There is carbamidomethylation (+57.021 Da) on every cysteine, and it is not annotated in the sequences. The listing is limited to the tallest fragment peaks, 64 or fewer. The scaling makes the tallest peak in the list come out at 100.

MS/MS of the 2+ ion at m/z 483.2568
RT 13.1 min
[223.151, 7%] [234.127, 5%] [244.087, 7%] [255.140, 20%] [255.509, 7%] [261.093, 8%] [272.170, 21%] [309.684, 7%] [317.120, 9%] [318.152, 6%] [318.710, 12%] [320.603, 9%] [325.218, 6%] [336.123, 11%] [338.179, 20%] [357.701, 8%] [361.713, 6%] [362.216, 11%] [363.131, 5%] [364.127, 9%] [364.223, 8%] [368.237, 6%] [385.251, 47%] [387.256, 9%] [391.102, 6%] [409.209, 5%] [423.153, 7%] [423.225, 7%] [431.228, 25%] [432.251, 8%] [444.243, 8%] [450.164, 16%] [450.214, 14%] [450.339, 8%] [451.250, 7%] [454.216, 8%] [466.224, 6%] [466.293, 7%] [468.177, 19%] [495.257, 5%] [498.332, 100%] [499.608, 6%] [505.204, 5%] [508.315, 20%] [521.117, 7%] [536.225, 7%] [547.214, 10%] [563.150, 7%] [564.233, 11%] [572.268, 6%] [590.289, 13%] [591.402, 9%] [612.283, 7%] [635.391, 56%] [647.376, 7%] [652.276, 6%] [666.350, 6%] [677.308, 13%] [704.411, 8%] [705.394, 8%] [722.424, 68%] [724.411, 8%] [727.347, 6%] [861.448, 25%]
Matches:
- NESHLLPR [99%]
Modified residues: none
Calculated monoisotopic mass: 964.5090 Da
Precursor mass error: -10.3 ppm
Share of listed intensity explained: 51%
Cleavages seen: 5 of 7
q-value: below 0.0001
Peptide ends: one end was not made by the enzyme
Order not shown by the fragments: N1-E2, P7-R8
Fragment assignments: 244.087 [b(2)], 255.140 [y(2)-NH3], 272.170 [y(2)], 309.684 [y(5)-NH3^2+], 338.179 [int. SHL], 361.713 [y(6)^2+], 385.251 [y(3)], 450.164 [b(4)-H2O], 468.177 [b(4)], 498.332 [y(4)], 564.233 [b(5)-NH3], 635.391 [y(5)], 677.308 [b(6)-NH3], 704.411 [y(6)-H2O], 705.394 [y(6)-NH3], 722.424 [y(6)]

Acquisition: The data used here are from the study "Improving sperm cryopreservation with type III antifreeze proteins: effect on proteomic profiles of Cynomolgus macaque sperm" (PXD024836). Experimental condition: organism: Macaca fascicularis; material: sperm. The peptides result from digestion with trypsin. Acquisition was done on timsTOF Pro.